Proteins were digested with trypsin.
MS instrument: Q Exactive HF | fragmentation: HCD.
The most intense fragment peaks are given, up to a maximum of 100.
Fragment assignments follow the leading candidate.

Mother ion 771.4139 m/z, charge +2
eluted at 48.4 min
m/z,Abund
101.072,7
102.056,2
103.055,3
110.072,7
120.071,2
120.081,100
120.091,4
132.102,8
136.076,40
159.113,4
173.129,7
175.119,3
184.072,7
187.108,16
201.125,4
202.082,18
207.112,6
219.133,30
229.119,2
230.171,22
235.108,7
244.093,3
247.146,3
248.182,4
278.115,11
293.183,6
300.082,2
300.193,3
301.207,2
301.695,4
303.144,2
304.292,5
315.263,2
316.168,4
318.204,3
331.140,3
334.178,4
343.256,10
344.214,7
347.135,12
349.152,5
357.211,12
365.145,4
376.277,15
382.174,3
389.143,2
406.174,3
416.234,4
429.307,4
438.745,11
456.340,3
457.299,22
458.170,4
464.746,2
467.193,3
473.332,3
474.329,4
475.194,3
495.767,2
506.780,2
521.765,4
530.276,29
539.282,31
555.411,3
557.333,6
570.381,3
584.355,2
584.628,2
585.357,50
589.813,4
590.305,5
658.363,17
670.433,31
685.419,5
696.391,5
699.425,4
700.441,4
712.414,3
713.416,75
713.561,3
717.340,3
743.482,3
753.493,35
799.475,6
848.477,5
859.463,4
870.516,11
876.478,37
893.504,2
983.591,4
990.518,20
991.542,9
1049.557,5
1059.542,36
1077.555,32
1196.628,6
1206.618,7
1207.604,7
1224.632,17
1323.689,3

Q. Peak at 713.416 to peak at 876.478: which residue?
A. Spacing 163.062 -> tyrosine (Y), residue mass 163.063.

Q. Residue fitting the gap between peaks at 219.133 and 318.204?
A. The gap comes to 99.071. The residue that fits is valine (V), residue mass 99.068.

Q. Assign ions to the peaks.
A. 132.102: y1 +L | 219.133: y2 +S | 318.204: y3 +V | 344.214: b1 +(+229.16)-N | 457.299: b2 +I | 585.357: b3 +Q | 713.416: b4 +Q | 876.478: b5 +Y | 990.518: b6 +N | 1077.555: b7 +S | 1224.632: b8 +F | 1323.689: b9 +V | 201.125: y2-18 | 300.193: y3-18 | 696.391: b4-17 | 1059.542: b7-18 | 1206.618: b8-18 | 1207.604: b8-17 | 429.307: a2 | 685.419: a4 | 1049.557: a7 | 1196.628: a8 | 159.113: int VS-28 | 184.072: int NS-18 | 187.108: int VS | 202.082: int NS | 207.112: int SF-28 | 235.108: int SF | 247.146: int FV | 278.115: int YN | 316.168: int SFV-18 | 331.140: int NSF-18 | 334.178: int SFV | 347.135: int YNS-18 | 349.152: int NSF | 365.145: int YNS | 406.174: int QYN | 101.072: Imm-Q | 120.081: Imm-F | 136.076: Imm-Y | 230.171: tag ion

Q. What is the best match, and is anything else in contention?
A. (+229.16)-NIQQYNSFVSL
Certainty: 99%
Next best: none close

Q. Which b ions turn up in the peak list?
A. b1, b2, b3, b4, b5, b6, b7, b8 and b9.

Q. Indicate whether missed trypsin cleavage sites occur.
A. Count: 0.

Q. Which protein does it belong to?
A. cAMP-dependent protein kinase type I-alpha regulatory subunit (Prkar1a, P09456), residues 369 to 379; number of other genes with the same peptide: 1.

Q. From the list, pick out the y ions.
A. y1, y2 and y3.